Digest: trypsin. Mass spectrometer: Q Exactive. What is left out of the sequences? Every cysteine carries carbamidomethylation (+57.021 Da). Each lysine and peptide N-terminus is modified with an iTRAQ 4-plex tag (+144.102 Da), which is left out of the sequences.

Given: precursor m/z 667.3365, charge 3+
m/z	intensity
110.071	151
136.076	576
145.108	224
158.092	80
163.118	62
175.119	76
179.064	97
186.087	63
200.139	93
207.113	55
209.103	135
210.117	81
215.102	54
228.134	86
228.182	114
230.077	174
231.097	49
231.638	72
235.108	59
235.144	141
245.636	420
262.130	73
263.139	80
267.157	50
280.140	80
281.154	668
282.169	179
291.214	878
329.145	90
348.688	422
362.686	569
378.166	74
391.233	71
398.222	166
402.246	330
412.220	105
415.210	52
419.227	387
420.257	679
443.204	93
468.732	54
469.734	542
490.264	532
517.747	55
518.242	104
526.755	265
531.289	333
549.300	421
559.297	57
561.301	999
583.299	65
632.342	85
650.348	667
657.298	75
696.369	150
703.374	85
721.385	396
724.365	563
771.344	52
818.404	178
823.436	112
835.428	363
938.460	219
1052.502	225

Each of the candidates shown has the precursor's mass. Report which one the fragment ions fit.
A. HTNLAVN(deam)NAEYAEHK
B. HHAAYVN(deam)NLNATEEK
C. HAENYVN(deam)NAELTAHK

B, HHAAYVN(deam)NLNATEEK.

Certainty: secure
Fragment matches: 110.07 -> Imm-H, 136.08 -> Imm-Y, 145.11 -> whole tag, 158.09 -> NA-CO internal, 186.09 -> NA internal, 200.14 -> NL-CO internal, 207.11 -> AY-CO internal, 209.10 -> HA internal, 210.12 -> b2++, 215.10 -> VN(deam) internal, 228.13 -> NL internal, 230.08 -> N(deam)N internal, 231.10 -> TE internal, 235.11 -> AY internal, 235.14 -> YV-CO internal, 245.64 -> b3++, 263.14 -> YV internal, 280.14 -> HAA internal, 281.15 -> b4++, 282.17 -> b1, 291.21 -> y1, 329.15 -> VN(deam)N internal, 362.69 -> b5++, 378.17 -> YVN(deam) internal, 391.23 -> a2, 402.25 -> y2-H2O, 412.22 -> b6++, 419.23 -> b2, 420.26 -> y2, 443.20 -> HAAY internal, 469.73 -> b7++, 490.26 -> b3, 517.75 -> b8-H2O++, 518.24 -> b8-NH3++, 526.76 -> b8++, 531.29 -> y3-H2O, 549.30 -> y3, 561.30 -> b4, 583.30 -> b9++, 632.34 -> y4-H2O, 650.35 -> y4, 696.37 -> a5, 703.37 -> y5-H2O, 721.39 -> y5, 724.37 -> b5, 818.40 -> y6-NH3, 823.44 -> b6, 835.43 -> y6, 938.46 -> b7, 1052.50 -> b8